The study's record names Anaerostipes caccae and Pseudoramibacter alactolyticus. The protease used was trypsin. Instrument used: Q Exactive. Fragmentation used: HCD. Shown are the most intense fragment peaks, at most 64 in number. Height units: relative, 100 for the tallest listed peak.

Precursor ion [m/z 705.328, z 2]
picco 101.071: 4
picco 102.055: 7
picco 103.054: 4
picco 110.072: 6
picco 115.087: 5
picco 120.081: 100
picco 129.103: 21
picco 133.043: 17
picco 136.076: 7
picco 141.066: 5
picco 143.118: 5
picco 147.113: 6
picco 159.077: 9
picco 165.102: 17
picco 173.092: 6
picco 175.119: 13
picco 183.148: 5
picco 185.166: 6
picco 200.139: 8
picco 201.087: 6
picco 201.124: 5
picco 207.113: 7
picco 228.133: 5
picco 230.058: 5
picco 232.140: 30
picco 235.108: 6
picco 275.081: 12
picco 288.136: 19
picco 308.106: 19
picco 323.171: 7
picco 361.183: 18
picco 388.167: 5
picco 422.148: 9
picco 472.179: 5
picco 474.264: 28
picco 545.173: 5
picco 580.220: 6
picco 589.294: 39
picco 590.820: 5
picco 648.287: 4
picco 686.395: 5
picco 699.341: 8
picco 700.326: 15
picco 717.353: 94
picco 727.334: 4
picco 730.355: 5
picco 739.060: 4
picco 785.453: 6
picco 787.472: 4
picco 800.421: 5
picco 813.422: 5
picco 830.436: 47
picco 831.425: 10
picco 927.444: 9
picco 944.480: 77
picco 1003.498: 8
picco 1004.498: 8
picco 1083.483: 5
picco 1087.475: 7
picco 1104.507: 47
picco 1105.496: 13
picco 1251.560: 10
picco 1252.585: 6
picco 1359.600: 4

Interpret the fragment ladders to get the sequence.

Precursor: m/z 705.328; charge: 2+; neutral mass: 1408.641 Da.

y series, read from the C-terminus, beginning at water plus a proton (19.018):
y1 175.119: +156.101 = R
y2 232.140: +57.021 = G
y3 361.183: +129.043 = E
y4 474.264: +113.081 = L/I
y5 589.294: +115.030 = D
y6 717.353: +128.059 = Q
y7 830.436: +113.083 = L/I
y8 944.480: +114.044 = N
y9 1104.507: +160.027 = C(+57.02)
Intact peptide (MH+) less the final y ion: 305.14 = a stretch of undetermined residues

b ladder from the N-terminus, baseline proton = 1.007:
b2 159.077: +158.070 = a gap that fits A + S, or G + T (order open)
b? 580.220: +421.143 = a stretch of undetermined residues

Joining the ladders at b 159.077 and y 1104.507: 147.07 = F

Combined: [158.070]FC(cam)NLQDLEGR. These steps give only the mass of each gap. L is written for L/I.

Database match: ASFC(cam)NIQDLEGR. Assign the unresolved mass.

AS accounts for the 158.070 gap (calc. 158.069).
Peptide mass: 1408.641 Da (calculated).

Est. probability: 99%
Fragment ions: 101.07 -> immonium Q, 102.06 -> immonium E, 120.08 -> immonium F, 133.04 -> immonium C(cam), 141.07 -> b2-H2O, 159.08 -> b2, 175.12 -> y1, 200.14 -> int. NI-CO, 207.11 -> int. SF-CO, 228.13 -> int. NI, 232.14 -> y2, 235.11 -> int. SF, 275.08 -> int. C(cam)N, 288.14 -> b3-H2O, 308.11 -> int. FC(cam), 361.18 -> y3, 388.17 -> int. C(cam)NI, 422.15 -> int. FC(cam)N, 474.26 -> y4, 580.22 -> b5, 589.29 -> y5, 699.34 -> y6-H2O, 700.33 -> y6-NH3, 717.35 -> y6, 830.44 -> y7, 927.44 -> y8-NH3, 944.48 -> y8, 1087.48 -> y9-NH3, 1104.51 -> y9